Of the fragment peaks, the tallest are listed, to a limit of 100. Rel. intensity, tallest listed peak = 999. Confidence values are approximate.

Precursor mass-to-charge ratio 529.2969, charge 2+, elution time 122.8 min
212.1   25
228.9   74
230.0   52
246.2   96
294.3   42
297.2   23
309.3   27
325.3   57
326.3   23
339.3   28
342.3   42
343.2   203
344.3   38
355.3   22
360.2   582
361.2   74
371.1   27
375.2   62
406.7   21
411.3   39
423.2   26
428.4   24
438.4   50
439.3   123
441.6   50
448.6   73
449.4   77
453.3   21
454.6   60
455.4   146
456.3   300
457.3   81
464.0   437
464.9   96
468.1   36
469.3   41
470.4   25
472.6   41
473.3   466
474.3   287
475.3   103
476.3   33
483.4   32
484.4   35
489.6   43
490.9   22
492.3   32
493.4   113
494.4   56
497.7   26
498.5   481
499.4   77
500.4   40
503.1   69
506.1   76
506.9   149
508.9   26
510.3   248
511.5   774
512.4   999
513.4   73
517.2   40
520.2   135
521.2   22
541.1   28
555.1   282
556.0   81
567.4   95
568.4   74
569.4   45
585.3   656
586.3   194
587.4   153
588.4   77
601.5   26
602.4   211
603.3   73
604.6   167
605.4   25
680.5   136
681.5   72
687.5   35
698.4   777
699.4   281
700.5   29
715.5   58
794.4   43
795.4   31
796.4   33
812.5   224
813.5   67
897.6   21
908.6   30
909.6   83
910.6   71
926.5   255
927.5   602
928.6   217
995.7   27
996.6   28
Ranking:
1. QTLLELNNL (prob. 99%)
PTMs: none
Elemental formula: C46H80N12O16
Theoretical neutral mass: 1056.5815 Da
Precursor error: -2.2 ppm
Explained intensity: 41%
Bonds covered: 6 of 8
Neutral mass: 1056.579 Da
Interpreted peaks:
m/z 212.1: b2-H2O
m/z 246.2: y2
m/z 325.3: b3-H2O
m/z 343.2: b3
m/z 360.2: y3
m/z 361.2: y3 iso1
m/z 438.4: b4-H2O
m/z 439.3: b4-NH3
m/z 456.3: b4
m/z 457.3: b4 iso1
m/z 473.3: y4
m/z 520.2: precursor-H2O^2
m/z 567.4: b5-H2O
m/z 585.3: b5
m/z 586.3: b5 iso1
m/z 602.4: y5
m/z 603.3: y5 iso1
m/z 680.5: b6-H2O
m/z 698.4: b6
m/z 699.4: b6 iso1
m/z 715.5: y6
m/z 794.4: b7-H2O
m/z 812.5: b7
m/z 813.5: b7 iso1
m/z 908.6: b8-H2O
m/z 909.6: b8-NH3
m/z 926.5: b8

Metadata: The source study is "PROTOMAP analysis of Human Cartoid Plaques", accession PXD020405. The biological material was derived from Homo sapiens. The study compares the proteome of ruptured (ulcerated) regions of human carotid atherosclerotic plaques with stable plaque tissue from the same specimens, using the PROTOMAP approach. Proteins were subjected to digestion with trypsin. Fragmented by CID. Fragment masses are of low resolution, good to about 0.5 m/z.